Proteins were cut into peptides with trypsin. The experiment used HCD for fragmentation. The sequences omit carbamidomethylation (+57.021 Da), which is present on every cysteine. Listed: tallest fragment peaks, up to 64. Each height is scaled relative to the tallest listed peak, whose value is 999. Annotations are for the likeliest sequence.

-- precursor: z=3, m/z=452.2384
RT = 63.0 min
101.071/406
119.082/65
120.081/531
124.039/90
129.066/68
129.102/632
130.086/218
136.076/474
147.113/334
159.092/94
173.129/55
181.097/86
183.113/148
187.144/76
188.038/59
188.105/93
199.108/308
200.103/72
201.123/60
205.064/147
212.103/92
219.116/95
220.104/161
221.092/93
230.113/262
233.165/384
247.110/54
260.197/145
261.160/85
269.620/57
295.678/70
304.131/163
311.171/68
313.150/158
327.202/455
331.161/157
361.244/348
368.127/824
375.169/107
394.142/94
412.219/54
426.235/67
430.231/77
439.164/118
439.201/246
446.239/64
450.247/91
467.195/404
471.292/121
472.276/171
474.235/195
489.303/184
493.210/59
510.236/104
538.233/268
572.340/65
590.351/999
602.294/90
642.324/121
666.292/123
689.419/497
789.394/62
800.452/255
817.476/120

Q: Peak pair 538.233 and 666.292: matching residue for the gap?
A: Observed 128.059, residue mass 128.059, matched to glutamine (Q).

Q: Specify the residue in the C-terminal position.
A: Lysine [K].

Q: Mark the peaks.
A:
imm(Q) 101.07
y1-H2O 129.10
y1-NH3 130.09
imm(Y) 136.08
y1 147.11
VT-CO internal 173.13
VT-H2O internal 183.11
AQ internal 200.10
VT internal 201.12
GM[Oxidation] internal 205.06
TQ-H2O internal 212.10
M[Oxidation]V-CO internal 219.12
b2 221.09
TQ internal 230.11
M[Oxidation]V internal 247.11
y2 260.20
y5++ 295.68
b3-CH4SO 304.13
TQT-H2O internal 313.15
TQT internal 331.16
y3 361.24
b3 368.13
GM[Oxidation]VA internal 375.17
VTQT internal 430.23
a4 439.20
prec-H2O+++ 446.24
b4 467.20
y4-H2O 471.29
y4-NH3 472.28
b5-CH4SO 474.24
y4 489.30
a5 510.24
b5 538.23
y5-H2O 572.34
y5 590.35
b6-CH4SO 602.29
b6 666.29
y6 689.42
y7-NH3 800.45
y7 817.48

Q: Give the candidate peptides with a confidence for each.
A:
- YGM[Oxidation]VAQVTQTLK - confident

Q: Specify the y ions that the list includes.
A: y1, y2, y3, y4, y5, y6 and y7.

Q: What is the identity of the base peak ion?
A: That's y5 at m/z 590.351, in other words the last 5 residues (TQTLK), charge 1+.

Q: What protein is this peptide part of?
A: Apolipoprotein B-100 (APOB, P04114), residues 276 to 287.

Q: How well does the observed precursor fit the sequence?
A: Since the calculated m/z is 452.2394, the error works out to -2.1 ppm.